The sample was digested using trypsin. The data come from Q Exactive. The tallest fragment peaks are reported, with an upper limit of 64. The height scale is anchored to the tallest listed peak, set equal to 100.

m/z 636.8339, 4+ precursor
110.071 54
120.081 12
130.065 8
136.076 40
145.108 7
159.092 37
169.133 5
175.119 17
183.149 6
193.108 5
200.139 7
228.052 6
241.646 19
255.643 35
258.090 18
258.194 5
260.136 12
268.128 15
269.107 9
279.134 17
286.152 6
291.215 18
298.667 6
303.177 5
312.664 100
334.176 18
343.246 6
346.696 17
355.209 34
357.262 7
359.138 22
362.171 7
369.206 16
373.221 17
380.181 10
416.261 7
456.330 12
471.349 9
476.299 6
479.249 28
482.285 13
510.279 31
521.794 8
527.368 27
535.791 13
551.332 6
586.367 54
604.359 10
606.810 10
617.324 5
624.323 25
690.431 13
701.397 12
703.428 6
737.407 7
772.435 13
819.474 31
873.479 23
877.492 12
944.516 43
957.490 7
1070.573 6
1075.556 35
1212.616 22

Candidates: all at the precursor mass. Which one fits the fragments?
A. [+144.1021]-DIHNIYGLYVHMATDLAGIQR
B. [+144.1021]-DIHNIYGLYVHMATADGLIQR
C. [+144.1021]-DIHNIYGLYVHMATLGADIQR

B, i.e. [+144.1021]-DIHNIYGLYVHMATADGLIQR.

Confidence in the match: 0.99
Peak identities: 175.119 -> y1, 303.177 -> y2, 416.261 -> y3, 586.367 -> y5, 701.397 -> y6, 772.435 -> y7, 873.479 -> y8, 944.516 -> y9, 1075.556 -> y10, 1212.616 -> y11, 606.810 -> y11(2+), 260.136 -> b1, 373.221 -> b2, 510.279 -> b3, 255.643 -> b3(2+), 624.323 -> b4, 312.664 -> b4(2+), 737.407 -> b5, 369.206 -> b5(2+), 957.490 -> b7, 479.249 -> b7(2+), 1070.573 -> b8, 535.791 -> b8(2+), 617.324 -> b9(2+), 286.152 -> y2-NH3, 355.209 -> b2-H2O, 482.285 -> a3, 269.107 -> internal HM, 334.176 -> internal IYG, 110.071 -> Imm-H, 136.076 -> Imm-Y, 145.108 -> tag ion